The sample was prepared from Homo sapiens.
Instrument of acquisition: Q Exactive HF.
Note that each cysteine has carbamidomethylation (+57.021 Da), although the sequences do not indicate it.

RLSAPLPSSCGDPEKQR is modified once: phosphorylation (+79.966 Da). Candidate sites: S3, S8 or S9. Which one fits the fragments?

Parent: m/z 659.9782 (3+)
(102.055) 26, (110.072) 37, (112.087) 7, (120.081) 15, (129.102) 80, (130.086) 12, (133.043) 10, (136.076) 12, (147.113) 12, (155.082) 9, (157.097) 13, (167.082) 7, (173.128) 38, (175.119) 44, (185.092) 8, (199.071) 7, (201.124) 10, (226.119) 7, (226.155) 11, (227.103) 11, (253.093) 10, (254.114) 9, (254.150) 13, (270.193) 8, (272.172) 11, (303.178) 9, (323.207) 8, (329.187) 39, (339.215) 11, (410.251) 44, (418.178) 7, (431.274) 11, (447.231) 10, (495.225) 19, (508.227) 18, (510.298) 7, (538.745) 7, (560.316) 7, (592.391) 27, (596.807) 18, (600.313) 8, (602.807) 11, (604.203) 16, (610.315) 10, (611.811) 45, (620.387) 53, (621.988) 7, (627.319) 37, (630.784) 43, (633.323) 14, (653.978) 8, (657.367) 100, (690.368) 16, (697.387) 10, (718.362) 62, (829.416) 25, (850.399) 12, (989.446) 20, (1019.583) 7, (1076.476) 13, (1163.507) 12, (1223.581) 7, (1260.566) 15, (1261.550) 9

Evidence: b4 at 508.227, y11 2+ at 630.784 and b6 at 718.362. Fits S3. Does not fit S8. Looking at b4 at 508.227, y11 2+ at 630.784 and b6 at 718.362, the match is with S3, not with S9. Assigned site S3: RLS(+79.97)APLPSSCGDPEKQR.

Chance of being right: 0.99
Fragment annotation:
ion	m/z
immonium E	102.055
immonium R-NH3	112.087
immonium C(cam)	133.043
internal-PS-CO	157.097
internal-PS-H2O	167.082
y1	175.119
internal-PS	185.092
internal-PE	227.103
b2	270.193
y2	303.178
y5 2+	329.187
b3-H3PO4	339.215
b4-H3PO4	410.251
y3	431.274
b4	508.227
y9 2+	538.745
y4	560.316
internal-PSSCGD	604.203
b6-H3PO4	620.387
parent-H3PO4 3+	627.319
y11 2+	630.784
parent-H2O 3+	653.978
y5	657.367
a6	690.368
b6	718.362
y7	829.416
y9	1076.476
y10	1163.507
b12-H3PO4	1223.581
y11	1260.566
y11 M+1	1261.550